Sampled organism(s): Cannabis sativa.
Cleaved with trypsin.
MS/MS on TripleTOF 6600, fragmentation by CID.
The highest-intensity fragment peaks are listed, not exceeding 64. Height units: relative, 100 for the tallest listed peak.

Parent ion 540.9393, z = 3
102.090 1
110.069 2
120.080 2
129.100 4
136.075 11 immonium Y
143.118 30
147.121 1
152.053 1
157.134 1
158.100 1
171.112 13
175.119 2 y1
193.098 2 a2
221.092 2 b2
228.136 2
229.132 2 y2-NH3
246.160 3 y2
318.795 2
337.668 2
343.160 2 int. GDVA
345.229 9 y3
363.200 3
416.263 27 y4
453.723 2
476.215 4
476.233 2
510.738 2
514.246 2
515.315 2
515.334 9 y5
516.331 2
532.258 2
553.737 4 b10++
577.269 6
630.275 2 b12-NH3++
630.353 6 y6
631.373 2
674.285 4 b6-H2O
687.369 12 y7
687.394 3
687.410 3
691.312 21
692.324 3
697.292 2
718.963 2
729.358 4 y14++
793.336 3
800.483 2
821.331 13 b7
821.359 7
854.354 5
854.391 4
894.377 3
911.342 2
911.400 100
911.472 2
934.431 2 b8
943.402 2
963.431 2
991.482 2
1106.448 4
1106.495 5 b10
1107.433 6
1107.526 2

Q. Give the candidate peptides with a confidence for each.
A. YGEREGELGDVAVAR (99%)

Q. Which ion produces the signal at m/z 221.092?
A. The signal at m/z 221.092 is annotated b2: the first 2 residues (YG), charge 1+.

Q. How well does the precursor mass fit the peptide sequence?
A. The error is +3.5 ppm, given a calculated m/z of 540.9374.